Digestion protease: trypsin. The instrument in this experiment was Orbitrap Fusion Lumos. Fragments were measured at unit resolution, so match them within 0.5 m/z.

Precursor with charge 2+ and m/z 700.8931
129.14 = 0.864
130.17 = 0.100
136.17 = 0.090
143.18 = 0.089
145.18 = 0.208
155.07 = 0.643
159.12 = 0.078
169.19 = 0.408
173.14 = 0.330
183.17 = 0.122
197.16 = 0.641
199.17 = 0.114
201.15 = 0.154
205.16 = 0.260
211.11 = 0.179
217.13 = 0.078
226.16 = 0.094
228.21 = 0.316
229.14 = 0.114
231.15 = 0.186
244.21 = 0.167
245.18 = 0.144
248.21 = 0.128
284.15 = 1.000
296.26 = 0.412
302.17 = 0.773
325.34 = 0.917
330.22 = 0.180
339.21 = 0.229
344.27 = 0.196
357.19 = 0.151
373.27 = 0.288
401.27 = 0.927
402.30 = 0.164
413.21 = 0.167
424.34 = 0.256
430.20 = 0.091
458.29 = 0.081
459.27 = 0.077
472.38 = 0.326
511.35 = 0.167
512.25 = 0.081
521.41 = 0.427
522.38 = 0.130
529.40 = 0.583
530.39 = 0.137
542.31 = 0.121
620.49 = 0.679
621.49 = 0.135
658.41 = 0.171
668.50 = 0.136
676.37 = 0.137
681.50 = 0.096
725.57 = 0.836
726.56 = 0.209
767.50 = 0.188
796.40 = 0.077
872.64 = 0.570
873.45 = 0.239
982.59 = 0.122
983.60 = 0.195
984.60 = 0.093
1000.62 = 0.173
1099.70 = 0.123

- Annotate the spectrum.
  145.18 a2
155.07 b2-H2O
173.14 b2
205.16 y2
284.15 b3-H2O
302.17 b3
373.27 a4
401.27 y4 or b4
511.35 b5-H2O or y5-H2O
529.40 y5
530.39 y5 M+1
658.41 b6-H2O
676.37 b6
725.57 y7
726.56 y7 M+1
872.64 y8
873.45 y8 M+1
982.59 b9-H2O or y9-H2O
983.60 b9-NH3 or y9-NH3
1000.62 y9 or b9
1099.70 y10

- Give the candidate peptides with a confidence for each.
  ATEVQFPVKPVVS (0.99)

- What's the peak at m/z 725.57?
  That peak, m/z 725.57, is y7: the last 7 residues (PVKPVVS), charge 1+.

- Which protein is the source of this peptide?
  Serine/threonine-protein kinase tousled-like 1 (TLK1, Q9UKI8), residues 692 to 704.

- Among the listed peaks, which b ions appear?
  b2, b3 and b6.